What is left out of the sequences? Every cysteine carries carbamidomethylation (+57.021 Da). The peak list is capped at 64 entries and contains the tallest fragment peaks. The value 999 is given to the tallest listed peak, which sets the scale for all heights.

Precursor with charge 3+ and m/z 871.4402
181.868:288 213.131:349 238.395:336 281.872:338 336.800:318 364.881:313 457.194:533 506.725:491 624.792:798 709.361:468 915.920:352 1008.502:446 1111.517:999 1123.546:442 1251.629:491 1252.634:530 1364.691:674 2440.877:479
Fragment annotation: 709.36 (y(6)), 1008.50 (y(9) +AID), 1123.55 (y(10) +D), 1251.63 (y(11) +K), 1364.69 (y(12) +I), 457.19 (b(8)^2+), 506.73 (b(9)^2+ +V), 1111.52 (b(10) +V), 624.79 (b(11)^2+ +H), 1252.63 (y(11) isotope)
Sequence: ERHDGGFNVVHIKDAIDNTFATR, probability 90%
PTMs: none | Formula: C113H174N36O36 | Theoretical neutral mass: 2611.2891 Da | Bond coverage: 8 of 22 | Organism: Aspergillus brasiliensis | Observed mass: 2611.299 Da | Residues the ladder does not order: E1-N8, A15-D17, N18-R23

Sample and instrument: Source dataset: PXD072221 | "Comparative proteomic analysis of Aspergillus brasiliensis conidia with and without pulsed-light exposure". The material is from Aspergillus brasiliensis CBS 101740. Sample conditions: strain: CBS 101740; material: conidia; treatment: untreated control; dose: 0 J/cm2. Proteolytic enzyme: trypsin. Data acquired on Q Exactive HF.